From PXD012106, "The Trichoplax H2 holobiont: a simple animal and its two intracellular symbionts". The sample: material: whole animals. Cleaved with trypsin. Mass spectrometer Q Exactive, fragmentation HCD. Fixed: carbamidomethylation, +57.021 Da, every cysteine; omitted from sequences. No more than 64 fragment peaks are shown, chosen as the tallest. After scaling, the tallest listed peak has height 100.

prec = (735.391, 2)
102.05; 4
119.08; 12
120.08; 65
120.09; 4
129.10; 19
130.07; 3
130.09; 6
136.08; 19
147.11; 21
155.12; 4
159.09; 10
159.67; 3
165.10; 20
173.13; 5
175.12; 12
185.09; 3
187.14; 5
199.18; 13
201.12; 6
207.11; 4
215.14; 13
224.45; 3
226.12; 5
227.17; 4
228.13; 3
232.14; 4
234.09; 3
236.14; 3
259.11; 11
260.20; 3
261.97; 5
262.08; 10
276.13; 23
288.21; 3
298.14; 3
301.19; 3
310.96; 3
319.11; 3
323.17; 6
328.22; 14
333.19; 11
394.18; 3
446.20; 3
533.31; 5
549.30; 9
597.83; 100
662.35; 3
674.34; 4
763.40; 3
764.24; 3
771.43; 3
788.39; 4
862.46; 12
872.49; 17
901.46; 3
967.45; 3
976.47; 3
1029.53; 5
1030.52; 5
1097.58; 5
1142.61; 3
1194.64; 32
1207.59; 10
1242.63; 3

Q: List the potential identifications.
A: FQPPQPIETVWK
Assignment confidence: almost certain

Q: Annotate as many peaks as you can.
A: 147.11 y1, 333.19 y2, 533.31 y4, 662.35 y5, 872.49 y7, 1097.58 y9, 549.30 y9^2+, 1194.64 y10, 597.83 y10^2+, 276.13 b2, 129.10 y1-H2O, 130.09 y1-NH3, 259.11 b2-NH3, 173.13 internal-TV-CO, 201.12 internal-TV, 226.12 internal-QP, 323.17 internal-QPP, 102.05 immonium E, 120.08 immonium F, 159.09 immonium W

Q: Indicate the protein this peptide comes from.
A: Carboxylesterase type B domain-containing protein (TRIADDRAFT_32085, B3SA33, Trichoplax adhaerens), residues 39 to 50.